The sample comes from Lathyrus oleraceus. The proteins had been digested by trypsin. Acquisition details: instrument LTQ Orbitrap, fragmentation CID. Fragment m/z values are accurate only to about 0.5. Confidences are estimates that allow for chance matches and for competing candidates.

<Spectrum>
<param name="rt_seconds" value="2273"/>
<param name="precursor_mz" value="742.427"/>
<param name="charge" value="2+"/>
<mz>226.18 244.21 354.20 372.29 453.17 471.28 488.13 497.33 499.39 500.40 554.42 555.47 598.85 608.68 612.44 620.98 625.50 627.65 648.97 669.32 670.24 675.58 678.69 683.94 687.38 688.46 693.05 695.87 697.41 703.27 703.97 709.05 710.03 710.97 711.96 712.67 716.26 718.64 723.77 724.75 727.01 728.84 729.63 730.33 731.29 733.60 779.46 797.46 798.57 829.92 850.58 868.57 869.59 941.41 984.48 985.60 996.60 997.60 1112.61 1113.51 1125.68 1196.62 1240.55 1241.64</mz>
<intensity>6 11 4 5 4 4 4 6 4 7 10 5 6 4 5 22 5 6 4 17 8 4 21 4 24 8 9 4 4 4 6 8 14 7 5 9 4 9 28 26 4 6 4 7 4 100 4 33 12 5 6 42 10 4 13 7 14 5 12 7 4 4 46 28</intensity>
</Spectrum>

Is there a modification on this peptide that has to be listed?
No, nothing to report.

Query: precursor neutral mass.
(m/z − 1.00728) × 2 = 1482.839 Da.

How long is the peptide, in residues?
Residue count: 14.

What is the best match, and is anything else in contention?
#1 STVAEKAPAEKKPK (prob. 99%)

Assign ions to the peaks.
226.18 = y2-H2O, 244.21 = y2, 354.20 = y3-H2O, 372.29 = y3, 488.13 = b5, 500.40 = y4, 554.42 = y10-H2O^2+, 598.85 = y11^2+, 620.98 = b12^2+, 669.32 = b7-H2O, 670.24 = b7-H2O 13C, 687.38 = b7, 688.46 = b7 13C, 733.60 = precursor-H2O^2+, 779.46 = y7-H2O, 797.46 = y7, 798.57 = y7 13C, 850.58 = y8-H2O, 868.57 = y8, 869.59 = y8 13C, 984.48 = b10, 985.60 = b10 13C, 996.60 = y9, 997.60 = y9 13C, 1112.61 = b11, 1113.51 = b11 13C, 1125.68 = y10, 1196.62 = y11, 1240.55 = b12, 1241.64 = b12 13C

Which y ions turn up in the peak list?
y2, y3, y4, y7, y8, y9, y10 and y11.

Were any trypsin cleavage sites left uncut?
Total missed: 2 (after K6 and K11).